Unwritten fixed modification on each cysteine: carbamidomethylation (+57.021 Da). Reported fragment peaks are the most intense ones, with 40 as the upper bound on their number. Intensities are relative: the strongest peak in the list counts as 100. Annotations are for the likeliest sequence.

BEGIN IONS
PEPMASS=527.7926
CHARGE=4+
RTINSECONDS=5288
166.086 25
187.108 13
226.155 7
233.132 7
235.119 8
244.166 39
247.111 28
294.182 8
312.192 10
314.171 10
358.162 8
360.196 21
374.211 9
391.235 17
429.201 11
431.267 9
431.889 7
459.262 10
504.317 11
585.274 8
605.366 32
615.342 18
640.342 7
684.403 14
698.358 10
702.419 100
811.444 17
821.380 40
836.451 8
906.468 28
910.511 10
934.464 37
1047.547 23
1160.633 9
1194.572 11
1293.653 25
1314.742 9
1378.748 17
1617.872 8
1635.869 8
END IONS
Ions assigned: y2 at 244.166, y3 at 391.235, y4 at 504.317, y5 at 605.366, y6 at 702.419, y14 at 1635.869, b2 at 247.111, b3 at 360.196, b8^3 at 312.192, b11 at 1293.653, b11^3 at 431.889, y2-H2O at 226.155, y3-NH3 at 374.211, y5-H2O^2 at 294.182, y6-H2O at 684.403, y14-H2O at 1617.872, int PH at 235.119, int EDL at 358.162, int PTLF at 459.262
Putative IDs:
  VM(+15.99)ILPHVKDEDLPTLFPK | 99%
Calculated mass: 2107.1387 Da | Mass error: +1.2 ppm | Cleavages seen: 10 of 17 | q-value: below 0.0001 | Protein match: 1-Cys peroxiredoxin (g.13796, A0A1B6G202) | Protein positions: 211-228 | Precursor neutral mass: 2107.141 Da | Residues the ladder does not order: V1-M2, P5-K8, D9-D11, P17-K18

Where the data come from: Sample details: organism: Cuerna striata; material: spermatostyles (pooled from several males); extract: SDS-PAGE gel slice, in-gel tryptic digest; fraction: gel slice 4. Digestion was done with trypsin. Note that the instrument was Orbitrap Fusion Lumos.